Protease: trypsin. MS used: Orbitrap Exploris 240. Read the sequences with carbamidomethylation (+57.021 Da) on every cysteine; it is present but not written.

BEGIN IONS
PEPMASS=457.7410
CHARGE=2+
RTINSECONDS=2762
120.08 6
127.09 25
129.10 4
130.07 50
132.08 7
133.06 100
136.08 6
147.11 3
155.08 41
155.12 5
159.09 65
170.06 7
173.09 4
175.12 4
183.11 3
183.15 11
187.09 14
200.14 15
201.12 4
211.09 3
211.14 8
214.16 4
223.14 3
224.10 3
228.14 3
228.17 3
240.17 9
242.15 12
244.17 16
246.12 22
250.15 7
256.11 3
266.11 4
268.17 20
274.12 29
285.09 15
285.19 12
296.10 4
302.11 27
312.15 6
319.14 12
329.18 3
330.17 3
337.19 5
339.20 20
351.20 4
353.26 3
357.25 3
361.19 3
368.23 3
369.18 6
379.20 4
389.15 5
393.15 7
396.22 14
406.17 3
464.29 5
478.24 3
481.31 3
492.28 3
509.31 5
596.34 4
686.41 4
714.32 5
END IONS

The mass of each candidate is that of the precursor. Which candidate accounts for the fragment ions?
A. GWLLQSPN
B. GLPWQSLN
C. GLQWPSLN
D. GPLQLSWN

D. b and y ions with a match: 1 for A, 2 for B, 1 for C and 8 for D.

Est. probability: 0.99
Peak labels: 127.09 is a2+, 133.06 is y1+, 155.08 is b2+, 159.09 is imm. W, 183.11 is LS-H2O internal, 183.15 is PL-CO internal, 201.12 is LS internal, 211.14 is PL internal, 214.16 is LQ-CO internal, 240.17 is a3+, 242.15 is LQ internal, 246.12 is SW-CO internal, 250.15 is b3-H2O+, 256.11 is SW-H2O internal, 268.17 is b3+, 274.12 is SW internal, 302.11 is y2-NH3+, 319.14 is y2+, 329.18 is QLS internal, 339.20 is PLQ internal, 368.23 is a4+, 379.20 is b4-NH3+, 389.15 is y3-NH3+, 396.22 is b4+, 406.17 is y3+, 481.31 is a5+, 492.28 is b5-NH3+, 509.31 is b5+, 596.34 is b6+